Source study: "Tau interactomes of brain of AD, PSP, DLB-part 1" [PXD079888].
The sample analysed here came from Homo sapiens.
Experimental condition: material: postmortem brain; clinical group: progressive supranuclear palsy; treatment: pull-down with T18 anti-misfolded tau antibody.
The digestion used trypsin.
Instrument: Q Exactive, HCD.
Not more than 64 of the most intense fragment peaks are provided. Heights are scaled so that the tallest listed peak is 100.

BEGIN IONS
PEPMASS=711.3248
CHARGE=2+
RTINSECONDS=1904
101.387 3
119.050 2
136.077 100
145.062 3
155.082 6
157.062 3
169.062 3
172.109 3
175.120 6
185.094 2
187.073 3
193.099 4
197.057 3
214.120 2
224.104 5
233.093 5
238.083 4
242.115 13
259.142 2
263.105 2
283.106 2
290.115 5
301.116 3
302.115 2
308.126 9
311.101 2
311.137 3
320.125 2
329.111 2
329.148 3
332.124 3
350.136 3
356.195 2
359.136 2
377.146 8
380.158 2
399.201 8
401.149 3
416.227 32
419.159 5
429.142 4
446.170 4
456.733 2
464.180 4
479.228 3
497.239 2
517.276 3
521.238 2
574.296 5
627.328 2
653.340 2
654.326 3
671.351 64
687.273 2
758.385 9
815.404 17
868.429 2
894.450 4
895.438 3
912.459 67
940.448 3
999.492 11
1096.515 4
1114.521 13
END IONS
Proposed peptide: SGYS[+27.9949]SPGSPGTPGSR, probability 0.65; alternatively SGYSS[+27.9949]PGSPGTPGSR, probability 0.20
Localization is not certain.
From protein: Microtubule-associated protein tau (MAPT, P10636)
Protein positions: 512-526
Organism: Homo sapiens
Measured neutral mass: 1420.635 Da
Peak labels for the first candidate: 136.08 [imm(Y)]; 145.06 [b2+]; 155.08 [int PG]; 175.12 [y1+]; 185.09 [int SP]; 224.10 [int SPG-H2O]; 242.12 [int SPG]; 290.12 [b3-H2O+]; 308.13 [b3+]; 329.15 [int SPGS]; 399.20 [y4-NH3+]; 416.23 [y4+]; 456.73 [y10++]; 497.24 [int PGSPGT]; 517.28 [y5+]; 574.30 [y6+]; 653.34 [y7-H2O+]; 654.33 [y7-NH3+]; 671.35 [y7+]; 758.39 [y8+]; 815.40 [y9+]; 894.45 [y10-H2O+]; 895.44 [y10-NH3+]; 912.46 [y10+]; 999.49 [y11+]; 1096.52 [y12-H2O+]; 1114.52 [y12+]